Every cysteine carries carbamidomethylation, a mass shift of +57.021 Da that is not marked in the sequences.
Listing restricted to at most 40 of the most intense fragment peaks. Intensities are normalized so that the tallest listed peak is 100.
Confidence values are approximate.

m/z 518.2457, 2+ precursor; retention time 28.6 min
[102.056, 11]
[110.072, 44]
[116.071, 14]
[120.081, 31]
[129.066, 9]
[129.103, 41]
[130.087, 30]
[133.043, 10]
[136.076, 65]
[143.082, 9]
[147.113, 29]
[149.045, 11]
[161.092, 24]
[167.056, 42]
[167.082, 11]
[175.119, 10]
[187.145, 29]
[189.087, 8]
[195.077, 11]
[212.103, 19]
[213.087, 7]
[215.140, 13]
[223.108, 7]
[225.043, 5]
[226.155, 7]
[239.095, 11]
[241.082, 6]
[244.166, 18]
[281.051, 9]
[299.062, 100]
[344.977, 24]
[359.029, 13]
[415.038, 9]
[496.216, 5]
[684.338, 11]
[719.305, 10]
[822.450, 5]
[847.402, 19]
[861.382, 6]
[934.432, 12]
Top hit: TSYLECIK + a sodium ion in place of a proton (+21.982 Da) (site open)
Posterior probability: 0.90
Ions assigned: y_1-H2O+ (129.103); y_1-NH3+ (130.087); imm(C(cam)) (133.043); imm(Y) (136.076); y_1+ (147.113); a_2+ (161.092); b_2+ (189.087); y_5+ (684.338); y_6+ (847.402); y_7+ (934.432)

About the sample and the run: The sample was prepared from Equus caballus. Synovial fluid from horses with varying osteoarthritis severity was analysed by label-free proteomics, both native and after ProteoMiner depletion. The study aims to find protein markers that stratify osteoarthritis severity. The sample: material: synovial fluid; extract: native (no depletion). The digest was prepared with trypsin. Source instrument: Q Exactive.